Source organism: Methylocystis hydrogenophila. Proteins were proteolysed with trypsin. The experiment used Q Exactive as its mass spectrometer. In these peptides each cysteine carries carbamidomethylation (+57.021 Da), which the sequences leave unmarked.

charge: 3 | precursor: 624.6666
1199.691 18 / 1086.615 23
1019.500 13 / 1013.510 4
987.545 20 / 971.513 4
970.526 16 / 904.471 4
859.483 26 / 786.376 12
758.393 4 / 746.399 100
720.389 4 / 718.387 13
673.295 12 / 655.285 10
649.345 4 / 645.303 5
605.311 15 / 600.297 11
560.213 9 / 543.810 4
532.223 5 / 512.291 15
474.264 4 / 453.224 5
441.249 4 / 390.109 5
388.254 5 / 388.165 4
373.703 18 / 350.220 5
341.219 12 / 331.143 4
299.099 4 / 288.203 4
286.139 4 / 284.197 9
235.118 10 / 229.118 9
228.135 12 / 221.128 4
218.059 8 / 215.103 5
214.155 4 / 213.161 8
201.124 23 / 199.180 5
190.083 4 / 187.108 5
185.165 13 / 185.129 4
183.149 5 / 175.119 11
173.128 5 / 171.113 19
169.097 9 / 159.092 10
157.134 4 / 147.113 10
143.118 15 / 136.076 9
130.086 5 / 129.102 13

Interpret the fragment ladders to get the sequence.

The uncharged mass of the precursor at m/z 624.6666 (3+) is 1870.978 Da.

Stepping through the y ions from the C-terminus, beginning from water plus a proton (19.018):
y1 147.113: +128.095 = K
y3 441.249: +294.136 = possibly F + F
y4 512.291: +71.042 = A
y5 649.345: +137.054 = H
y6 746.399: +97.054 = P
y7 859.483: +113.084 = L/I
y8 987.545: +128.062 = Q
y9 1086.615: +99.070 = V
y10 1199.691: +113.076 = L/I
Beyond the last y ion, up to the whole peptide (MH+): 672.29 = a gap (residues unknown)

For the b series, read from the N-terminus and start from a proton (1.007):
b2 171.113: +170.106 = maybe A + V, or G + L/I; order not shown
b3 286.139: +115.026 = D
b ion 560.213: +274.074 = maybe C(+57.02) + N; order not shown
b ion 673.295: +113.082 = L/I
b ion 786.376: +113.081 = L/I
b ion 1013.510: +227.134 = maybe A + R, or L/I + N, or Q + V; order not shown

Combined: (170.106 Da)D(274.074 Da)LLVQLPHA(294.136 Da)K. These steps give only the mass of each gap. L = Leu or Ile.

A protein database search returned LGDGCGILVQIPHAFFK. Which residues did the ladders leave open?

LG accounts for the 170.106 gap (calc. 170.106).
GC[+57.0215]G accounts for the 274.074 gap (calc. 274.074).
FF accounts for the 294.136 gap (calc. 294.137).
Whole peptide: calculated 1870.976 Da, measured 1870.978.

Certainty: near certain, 99%
Explained peaks: 147.11 (y_1), 441.25 (y_3), 221.13 (y_3^2+), 512.29 (y_4), 649.35 (y_5), 746.40 (y_6), 373.70 (y_6^2+), 859.48 (y_7), 987.55 (y_8), 1086.62 (y_9), 543.81 (y_9^2+), 1199.69 (y_10), 171.11 (b_2), 286.14 (b_3), 560.21 (b_6), 673.30 (b_7), 786.38 (b_8), 1013.51 (b_10), 129.10 (y_1-H2O), 130.09 (y_1-NH3), 655.29 (b_7-H2O), 143.12 (a_2), 645.30 (a_7), 185.17 (internal LV-CO), 213.16 (internal LV), 218.06 (internal GC), 228.14 (internal VQ), 235.12 (internal PH), 284.20 (internal GIL), 331.14 (internal CGI), 341.22 (internal LVQ), 388.17 (internal GCGI), 390.11 (internal GDGC), 453.22 (internal PHAF), 600.30 (internal PHAFF)
Probably co-isolated: DIDWLMGEIR, charge 2, m/z 624.31; its peaks: 175.12 (y_1), 229.12 (b_2), 288.20 (y_2), 474.26 (y_4), 605.31 (y_5), 718.39 (y_6), 904.47 (y_7), 1019.50 (y_8)